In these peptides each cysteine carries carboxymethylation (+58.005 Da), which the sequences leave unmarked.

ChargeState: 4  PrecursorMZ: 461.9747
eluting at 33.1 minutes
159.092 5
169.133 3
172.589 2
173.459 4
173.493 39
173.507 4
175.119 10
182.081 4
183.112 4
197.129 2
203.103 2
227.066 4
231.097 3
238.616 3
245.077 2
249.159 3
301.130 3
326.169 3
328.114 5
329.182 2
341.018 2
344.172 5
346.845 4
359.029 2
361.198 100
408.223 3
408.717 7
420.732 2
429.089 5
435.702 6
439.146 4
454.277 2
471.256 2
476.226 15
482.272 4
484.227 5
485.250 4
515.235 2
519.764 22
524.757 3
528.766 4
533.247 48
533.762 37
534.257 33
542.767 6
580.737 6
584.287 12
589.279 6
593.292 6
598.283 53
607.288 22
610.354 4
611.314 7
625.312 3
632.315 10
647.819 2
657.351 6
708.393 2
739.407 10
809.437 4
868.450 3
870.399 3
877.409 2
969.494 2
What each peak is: 175.119 -> y1; 361.198 -> y2; 476.226 -> y3; 238.616 -> y3 2+; 533.247 -> y4; 632.315 -> y5; 245.077 -> b2; 542.767 -> b9 2+; 607.288 -> b10 2+; 344.172 -> y2-NH3; 172.589 -> y2-NH3 2+; 515.235 -> y4-H2O; 227.066 -> b2-H2O; 328.114 -> b3-H2O; 870.399 -> b7-H2O; 435.702 -> b7-H2O 2+; 484.227 -> b8-H2O 2+; 533.762 -> b9-H2O 2+; 534.257 -> b9-NH3 2+; 598.283 -> b10-H2O 2+; 647.819 -> b11-H2O 2+; 169.133 -> int PV-CO; 197.129 -> int PV; 203.103 -> int TE-CO; 231.097 -> int TE; 326.169 -> int PVE; 482.272 -> int ERPV; 159.092 -> W immonium
Proposed peptide: EDTEKERPVEVGDWR 99%
Molecular formula: C78H121N23O29
Theoretical neutral mass: 1843.8701 Da
Error: -0.2 ppm
Explained intensity: 66%
Bonds covered: 7 of 14
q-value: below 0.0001
Neutral mass: 1843.870 Da
Stretches of unproven order: E1-D2, T3-V9

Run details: Sample from Sus scrofa. Recorded for this sample: material: vocal fold; treatment: native (not decellularized). enzyme=trypsin. Which instrument? Orbitrap Fusion.